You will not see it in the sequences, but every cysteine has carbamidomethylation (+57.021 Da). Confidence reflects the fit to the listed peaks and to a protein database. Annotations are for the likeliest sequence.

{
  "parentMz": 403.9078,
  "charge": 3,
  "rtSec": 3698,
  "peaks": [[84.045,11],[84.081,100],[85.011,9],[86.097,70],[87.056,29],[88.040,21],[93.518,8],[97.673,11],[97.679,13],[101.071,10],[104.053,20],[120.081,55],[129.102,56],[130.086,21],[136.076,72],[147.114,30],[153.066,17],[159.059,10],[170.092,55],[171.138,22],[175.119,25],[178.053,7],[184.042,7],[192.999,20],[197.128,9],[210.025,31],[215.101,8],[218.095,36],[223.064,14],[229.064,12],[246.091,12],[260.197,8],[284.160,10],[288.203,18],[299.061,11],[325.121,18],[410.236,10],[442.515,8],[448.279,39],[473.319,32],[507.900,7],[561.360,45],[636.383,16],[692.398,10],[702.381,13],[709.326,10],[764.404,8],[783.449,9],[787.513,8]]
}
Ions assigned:
175.119 → y1 +R
288.203 → y2 +L
473.319 → y4 +GK
636.383 → y5 +Y
783.449 → y6 +F
120.081 → b2-H2O++
410.236 → b4-NH3
84.045 → immonium Q-NH3
84.081 → immonium K-NH3
86.097 → immonium L/I
101.071 → immonium Q
136.076 → immonium Y
Call: KQGLFYGKLR
Confidence in the match: very strong
Chemical formula: C57H92N16O13 | Error: -1.2 ppm | Explained intensity: 39% | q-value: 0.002 | From protein: Chromosome passenger complex (CPC) protein INCENP N terminal (LtaPh_3539500, A0A640KUY9) | Taxon: Leishmania tarentolae | Measured neutral mass: 1208.702 Da

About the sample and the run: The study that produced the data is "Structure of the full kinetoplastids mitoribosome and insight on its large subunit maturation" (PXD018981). Species listed for the study: Leishmania tarentolae and Trypanosoma cruzi cruzi. Protease for the digest: trypsin. Measured on Q Exactive (HCD).